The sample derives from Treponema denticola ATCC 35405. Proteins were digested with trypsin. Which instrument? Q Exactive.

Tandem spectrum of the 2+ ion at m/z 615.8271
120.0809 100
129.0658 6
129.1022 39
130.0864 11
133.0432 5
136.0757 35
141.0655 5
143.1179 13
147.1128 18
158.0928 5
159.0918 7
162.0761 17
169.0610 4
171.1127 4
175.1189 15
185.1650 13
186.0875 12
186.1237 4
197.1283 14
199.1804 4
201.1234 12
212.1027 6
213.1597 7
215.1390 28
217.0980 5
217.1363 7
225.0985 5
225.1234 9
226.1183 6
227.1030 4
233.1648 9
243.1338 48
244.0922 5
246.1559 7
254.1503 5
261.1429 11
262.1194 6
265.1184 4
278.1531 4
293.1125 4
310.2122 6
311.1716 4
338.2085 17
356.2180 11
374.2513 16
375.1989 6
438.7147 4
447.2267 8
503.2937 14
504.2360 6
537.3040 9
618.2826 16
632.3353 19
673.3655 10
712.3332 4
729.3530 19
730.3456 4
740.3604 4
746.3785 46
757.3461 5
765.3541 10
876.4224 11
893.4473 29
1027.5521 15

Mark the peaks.
y1 +K = 147.1128, y3 +AR = 374.2513, y4 +E = 503.2937, y5 +E = 632.3353, y6 +N = 746.3785, y7 +F = 893.4473, y7^2+ = 447.2267, b2 +(pyro)-QL = 225.1234, b3 +L = 338.2085, y1-H2O = 129.1022, y1-NH3 = 130.0864, y6-NH3 = 729.3530, y7-NH3 = 876.4224, y7-NH3^2+ = 438.7147, a2 = 197.1283, a3 = 310.2122, int NE = 244.0922, int FN = 262.1194, immonium F = 120.0809

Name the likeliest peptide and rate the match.
#1 (pyro)-QLLFNEEARK (confidence 99%)

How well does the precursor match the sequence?
The computed m/z is 615.8275; the error is therefore -0.6 ppm.